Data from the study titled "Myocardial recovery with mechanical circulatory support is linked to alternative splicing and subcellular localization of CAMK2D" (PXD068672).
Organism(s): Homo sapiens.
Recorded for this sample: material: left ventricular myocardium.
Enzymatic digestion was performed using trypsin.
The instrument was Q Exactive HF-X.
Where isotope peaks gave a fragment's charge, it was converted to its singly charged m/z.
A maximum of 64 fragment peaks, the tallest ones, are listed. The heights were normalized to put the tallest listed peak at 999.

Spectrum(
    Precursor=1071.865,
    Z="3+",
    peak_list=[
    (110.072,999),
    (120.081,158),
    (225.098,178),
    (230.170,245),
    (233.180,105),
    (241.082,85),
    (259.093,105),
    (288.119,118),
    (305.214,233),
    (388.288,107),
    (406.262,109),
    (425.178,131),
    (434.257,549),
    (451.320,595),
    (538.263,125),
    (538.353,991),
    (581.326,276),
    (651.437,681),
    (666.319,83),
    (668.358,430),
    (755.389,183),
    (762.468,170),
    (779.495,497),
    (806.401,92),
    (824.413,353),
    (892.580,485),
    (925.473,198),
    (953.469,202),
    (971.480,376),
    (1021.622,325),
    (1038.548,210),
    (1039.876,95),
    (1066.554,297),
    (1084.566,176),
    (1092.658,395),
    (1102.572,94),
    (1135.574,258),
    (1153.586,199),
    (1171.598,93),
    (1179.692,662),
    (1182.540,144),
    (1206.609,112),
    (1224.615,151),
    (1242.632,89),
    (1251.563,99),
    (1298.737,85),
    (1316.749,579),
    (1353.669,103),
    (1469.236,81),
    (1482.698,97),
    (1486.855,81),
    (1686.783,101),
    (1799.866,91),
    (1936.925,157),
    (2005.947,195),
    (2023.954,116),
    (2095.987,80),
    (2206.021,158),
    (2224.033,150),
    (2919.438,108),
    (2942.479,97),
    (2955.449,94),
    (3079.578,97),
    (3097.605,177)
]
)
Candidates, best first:
1. [TMTpro]-EFSSS[Phospho]FLSAEEEGLHSAELQLSK[TMTpro] (prob. 0.98)
Mods: a TMTpro tag on the N-terminus, phosphorylation on S5 and a TMTpro tag on K23 | Elemental formula: C126[13C]14H220N29[15N]4O50P | Theoretical neutral mass: 3212.5776 Da | Species: Homo sapiens | Precursor neutral mass: 3212.573 Da
Matched peaks: y1 (451.320), y2 (538.353), y3 (651.437), y4 (779.495), y5 (892.580), y6 (1021.622), y7 (1092.658), y8 (1179.692), y9 (1316.749), y11 (1486.855), b1 (434.257), b2 (581.326), b3 (668.358), b4 (755.389), b7 (1182.540), y4-NH3 (762.468), y9-H2O (1298.737), b5-H3PO4 (824.413), b6-H3PO4 (971.480), b7-H3PO4 (1084.566), b8-H3PO4 (1171.598), b8-H2O (1251.563), b9-H3PO4 (1242.632), b13-H3PO4 (1686.783), b14-H3PO4 (1799.866), b15-H3PO4 (1936.925), b16-H3PO4 (2023.954), b18-H3PO4 (2224.033), a1 (406.262), int HS (225.098), int EE-H2O (241.082), int EE (259.093), int SAE (288.119), int HSAE (425.178), imm. H (110.072), imm. F (120.081), intact tag (305.214)